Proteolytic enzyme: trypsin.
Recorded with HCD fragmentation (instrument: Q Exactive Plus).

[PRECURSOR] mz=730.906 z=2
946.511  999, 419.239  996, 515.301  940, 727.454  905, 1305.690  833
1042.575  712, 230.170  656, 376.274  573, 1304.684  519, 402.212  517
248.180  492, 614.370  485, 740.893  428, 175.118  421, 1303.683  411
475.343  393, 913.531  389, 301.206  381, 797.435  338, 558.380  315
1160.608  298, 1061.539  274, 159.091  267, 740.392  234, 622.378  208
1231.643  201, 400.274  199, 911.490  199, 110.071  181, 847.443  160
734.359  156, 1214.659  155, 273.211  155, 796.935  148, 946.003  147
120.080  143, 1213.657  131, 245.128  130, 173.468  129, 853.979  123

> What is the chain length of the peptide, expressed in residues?
Peptide length = 10 residues.

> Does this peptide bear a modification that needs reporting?
Affirmative: a TMT 6/10/11-plex tag on the N-terminus.

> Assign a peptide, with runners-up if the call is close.
[+229.1629]-AVDVLWEPFR [almost certain]

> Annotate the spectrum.
120.080 (F immonium), 159.091 (W immonium), 175.118 (y1), 230.170 (intact tag), 245.128 (internal PF), 273.211 (a1), 301.206 (b1), 400.274 (b2), 402.212 (y3-NH3), 419.239 (y3), 515.301 (b3), 614.370 (b4), 727.454 (b5), 734.359 (y5), 847.443 (y6), 913.531 (b6), 946.511 (y7), 1042.575 (b7), 1061.539 (y8), 1160.608 (y9)

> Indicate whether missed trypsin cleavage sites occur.
Count: 0.

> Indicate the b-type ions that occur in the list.
b1, b2, b3, b4, b5, b6 and b7.